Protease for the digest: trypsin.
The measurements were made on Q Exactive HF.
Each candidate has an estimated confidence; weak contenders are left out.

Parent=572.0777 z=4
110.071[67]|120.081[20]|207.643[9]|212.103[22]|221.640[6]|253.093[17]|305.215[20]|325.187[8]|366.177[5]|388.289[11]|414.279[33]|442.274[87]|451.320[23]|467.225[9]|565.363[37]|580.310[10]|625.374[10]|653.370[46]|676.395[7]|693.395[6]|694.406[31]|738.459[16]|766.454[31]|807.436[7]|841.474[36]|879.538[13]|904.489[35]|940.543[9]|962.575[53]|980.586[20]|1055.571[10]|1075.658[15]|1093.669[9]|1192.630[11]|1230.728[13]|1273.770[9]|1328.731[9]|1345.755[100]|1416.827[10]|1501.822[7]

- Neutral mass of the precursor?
  Result 2284.282 Da; calc: (m/z − 1.00728) × 4.

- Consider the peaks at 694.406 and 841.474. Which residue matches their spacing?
  The peaks are 147.068 apart, matching phenylalanine (F) with residue mass 147.068.

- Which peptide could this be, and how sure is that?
  [+304.2071]-HPNIITLHDVFENK[+304.2071]
How sure: confident
Other contenders: none

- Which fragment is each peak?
  110.07 is imm H | 120.08 is imm F | 212.10 is int(PN) | 221.64 is b1++ | 253.09 is int(HD) | 305.22 is whole tag | 325.19 is int(PNI) | 366.18 is int(LHD) | 414.28 is a1 | 442.27 is b1 | 451.32 is y1 | 467.23 is int(TLHD) | 565.36 is y2 | 625.37 is a3 | 653.37 is b3 | 676.40 is y3-H2O | 694.41 is y3 | 738.46 is a4 | 766.45 is b4 | 841.47 is y4 | 879.54 is b5 | 940.54 is y5 | 962.58 is b6-H2O | 980.59 is b6 | 1055.57 is y6 | 1075.66 is b7-H2O | 1093.67 is b7 | 1192.63 is y7 | 1230.73 is b8 | 1328.73 is b9-NH3 | 1345.76 is b9 | 1501.82 is y10-H2O